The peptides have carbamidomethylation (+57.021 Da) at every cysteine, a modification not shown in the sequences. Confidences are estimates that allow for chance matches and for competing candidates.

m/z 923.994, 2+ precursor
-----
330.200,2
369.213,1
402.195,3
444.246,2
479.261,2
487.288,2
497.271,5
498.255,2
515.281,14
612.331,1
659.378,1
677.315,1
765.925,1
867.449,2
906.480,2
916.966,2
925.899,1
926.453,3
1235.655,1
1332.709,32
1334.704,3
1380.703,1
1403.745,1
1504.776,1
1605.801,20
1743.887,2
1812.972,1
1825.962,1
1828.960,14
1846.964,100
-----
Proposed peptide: IQTTAPPVK(hib)ESSFVEK
Est. probability: 30%
Other contenders: none found
Peak annotations: y10 at 1235.655, y11 at 1332.709, y12 at 1403.745, y13 at 1504.776, y15^2 at 867.449, b4 at 444.246, b5 at 515.281, b6 at 612.331, b5-H2O at 497.271, b5-NH3 at 498.255, a5 at 487.288, internal QTTA at 402.195

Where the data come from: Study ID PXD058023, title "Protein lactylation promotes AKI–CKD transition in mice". Material from Mus musculus was analysed. Conditions of this sample: material: kidney. Protein digestion was performed with trypsin. Spectra were acquired on timsTOF Pro. The software merged each recognised isotope cluster into one peak at charge 1.